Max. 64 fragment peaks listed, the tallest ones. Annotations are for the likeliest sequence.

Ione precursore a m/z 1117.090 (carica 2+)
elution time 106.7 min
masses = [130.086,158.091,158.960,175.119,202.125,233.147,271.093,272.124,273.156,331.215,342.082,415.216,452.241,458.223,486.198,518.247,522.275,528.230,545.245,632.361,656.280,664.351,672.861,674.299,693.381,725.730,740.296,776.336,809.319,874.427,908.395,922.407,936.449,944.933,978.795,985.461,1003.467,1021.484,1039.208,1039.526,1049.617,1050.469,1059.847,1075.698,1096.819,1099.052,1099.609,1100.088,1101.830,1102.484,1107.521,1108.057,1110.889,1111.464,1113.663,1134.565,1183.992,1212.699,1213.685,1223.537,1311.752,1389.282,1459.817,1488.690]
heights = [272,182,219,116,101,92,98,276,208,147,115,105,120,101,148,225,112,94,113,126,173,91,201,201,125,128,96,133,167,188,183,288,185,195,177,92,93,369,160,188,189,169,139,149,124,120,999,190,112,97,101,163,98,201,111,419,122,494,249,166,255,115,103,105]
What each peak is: y1 +R (175.119) | y3 +VG (331.215) | y6 +TSL (632.361) | y10 (1099.609) | y11 +L (1212.699) | y12 +V (1311.752) | b7 (674.299) | b9 +TF (922.407) | b10 +V (1021.484) | b11 +L (1134.565) | y1-NH3 (158.091) | b7-H2O (656.280) | b10-H2O (1003.467)
Top candidate: IGQ[+0.9840]GESTTFVLPQELTSLVGR
ID confidence: 0.75
Also possible: n/a

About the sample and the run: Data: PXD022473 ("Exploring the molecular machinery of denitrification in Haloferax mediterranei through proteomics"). The biological material was derived from Haloferax mediterranei ATCC 33500. Experimental condition: strain: R-4 (ATCC 33500); material: membrane fraction (detergent micelles); genotype: wild type; treatment: anaerobic with 50 mM nitrate (denitrifying); time: 6 days anaerobic incubation; medium: 20% salt water with 0.5% yeast extract; extract: Triton X-100 solubilised membrane proteins; method: reversed-phase peptide LC, positive ESI QTOF, Auto MS/MS. The digest was prepared with trypsin. Dissociation method: CID.